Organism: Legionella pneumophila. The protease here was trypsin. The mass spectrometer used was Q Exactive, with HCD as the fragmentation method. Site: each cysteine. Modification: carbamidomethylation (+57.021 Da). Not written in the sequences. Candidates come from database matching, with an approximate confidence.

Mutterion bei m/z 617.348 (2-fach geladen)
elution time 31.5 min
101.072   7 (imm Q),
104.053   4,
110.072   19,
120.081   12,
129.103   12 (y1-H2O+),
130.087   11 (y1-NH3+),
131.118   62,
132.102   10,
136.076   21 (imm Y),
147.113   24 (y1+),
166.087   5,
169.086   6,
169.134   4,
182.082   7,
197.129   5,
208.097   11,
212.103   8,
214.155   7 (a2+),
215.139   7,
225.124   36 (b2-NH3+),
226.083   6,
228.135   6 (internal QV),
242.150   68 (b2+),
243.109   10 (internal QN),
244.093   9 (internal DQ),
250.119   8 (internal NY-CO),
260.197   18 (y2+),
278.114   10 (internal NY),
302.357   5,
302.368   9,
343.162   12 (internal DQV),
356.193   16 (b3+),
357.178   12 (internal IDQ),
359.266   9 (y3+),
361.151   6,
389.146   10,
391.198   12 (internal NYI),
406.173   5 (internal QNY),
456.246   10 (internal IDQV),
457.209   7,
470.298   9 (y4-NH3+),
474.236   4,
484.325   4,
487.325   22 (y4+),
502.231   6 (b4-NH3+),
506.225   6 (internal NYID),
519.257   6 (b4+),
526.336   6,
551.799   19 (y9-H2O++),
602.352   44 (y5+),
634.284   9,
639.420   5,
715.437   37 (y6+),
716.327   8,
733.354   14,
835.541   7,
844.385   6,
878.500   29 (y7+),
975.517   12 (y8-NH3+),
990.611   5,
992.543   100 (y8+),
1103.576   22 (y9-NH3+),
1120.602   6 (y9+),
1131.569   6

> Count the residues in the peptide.
10 residues.

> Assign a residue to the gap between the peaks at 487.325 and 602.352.
They sit 115.027 apart, and that matches aspartate (D) (residue mass 115.027).

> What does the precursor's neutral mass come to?
1232.681 Da, where the mass equals 2 times (m/z − 1.00728).

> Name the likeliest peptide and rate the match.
{"IQNYIDQVIK": "99%"}

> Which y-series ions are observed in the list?
y1, y2, y3, y4, y5, y6, y7, y8 and y9.

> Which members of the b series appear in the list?
b2, b3 and b4.